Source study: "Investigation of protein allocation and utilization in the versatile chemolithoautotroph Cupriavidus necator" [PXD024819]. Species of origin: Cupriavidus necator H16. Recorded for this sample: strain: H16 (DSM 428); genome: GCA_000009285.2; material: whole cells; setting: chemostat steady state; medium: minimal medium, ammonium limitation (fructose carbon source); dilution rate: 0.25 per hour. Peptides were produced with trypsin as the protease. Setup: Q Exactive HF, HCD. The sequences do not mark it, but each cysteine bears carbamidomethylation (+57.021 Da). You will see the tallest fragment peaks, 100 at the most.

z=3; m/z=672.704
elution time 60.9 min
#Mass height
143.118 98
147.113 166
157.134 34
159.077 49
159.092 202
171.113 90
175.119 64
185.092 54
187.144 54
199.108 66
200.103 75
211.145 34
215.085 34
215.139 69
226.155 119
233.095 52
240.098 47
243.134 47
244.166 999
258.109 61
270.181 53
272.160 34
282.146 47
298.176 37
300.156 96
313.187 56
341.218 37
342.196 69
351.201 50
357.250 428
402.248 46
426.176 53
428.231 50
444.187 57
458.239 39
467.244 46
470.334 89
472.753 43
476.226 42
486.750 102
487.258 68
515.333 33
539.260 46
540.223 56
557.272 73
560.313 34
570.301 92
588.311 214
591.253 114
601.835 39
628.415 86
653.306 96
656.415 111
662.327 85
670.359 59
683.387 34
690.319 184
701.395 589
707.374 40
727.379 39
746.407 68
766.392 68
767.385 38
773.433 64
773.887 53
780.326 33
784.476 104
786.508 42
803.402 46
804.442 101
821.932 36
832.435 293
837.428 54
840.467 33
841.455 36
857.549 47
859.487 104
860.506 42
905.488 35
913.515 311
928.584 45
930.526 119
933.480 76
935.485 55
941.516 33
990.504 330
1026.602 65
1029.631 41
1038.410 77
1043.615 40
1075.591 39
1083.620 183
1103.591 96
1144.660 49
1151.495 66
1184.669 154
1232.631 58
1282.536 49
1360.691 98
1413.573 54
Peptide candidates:
* GRTTATLMTGIEQWLLPK (0.99)
Mods: none
Chemical formula: C90H150N24O26S
Explained intensity: 70%
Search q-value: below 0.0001
Taxon: Cupriavidus necator
Precursor neutral mass: 2015.090 Da
Assignments: 143.118: int(GI-CO); 147.113: y1; 159.077: int(TG); 159.092: imm W; 171.113: int(GI); 187.144: int(TL-CO); 200.103: b4-NH3++; 211.145: int(LP); 215.085: int(MT-H2O); 215.139: int(TL); 226.155: y2-H2O; 233.095: int(MT); 240.098: int(EQ-H2O); 243.134: int(IE); 244.166: y2; 258.109: int(EQ); 272.160: int(TGI); 282.146: int(GIE-H2O); 300.156: int(GIE); 342.196: b7-H2O++; 351.201: b7++; 357.250: y3; 426.176: int(EQW-H2O); 428.231: int(QWL); 444.187: int(EQW); 458.239: b9-H2O++; 467.244: b9++; 470.334: y4; 486.750: b10-H2O++; 487.258: b5; 557.272: int(IEQW); 560.313: a6; 570.301: b6-H2O; 588.311: b6; 656.415: y5; 683.387: b7-H2O; 701.395: b7; 773.887: b14++; 784.476: y6; 804.442: a8; 832.435: b8; 905.488: a9; 913.515: y7; 933.480: b9; 990.504: b10; 1026.602: y8; 1075.591: a11; 1083.620: y9; 1103.591: b11; 1184.669: y10; 1232.631: b12; 1360.691: b13
Likely co-fragmented peptide: TTLTAAIATVLAAK/2 at m/z 672.91, with 786.508: y8; 857.549: y9; 928.584: y10; 1029.631: y11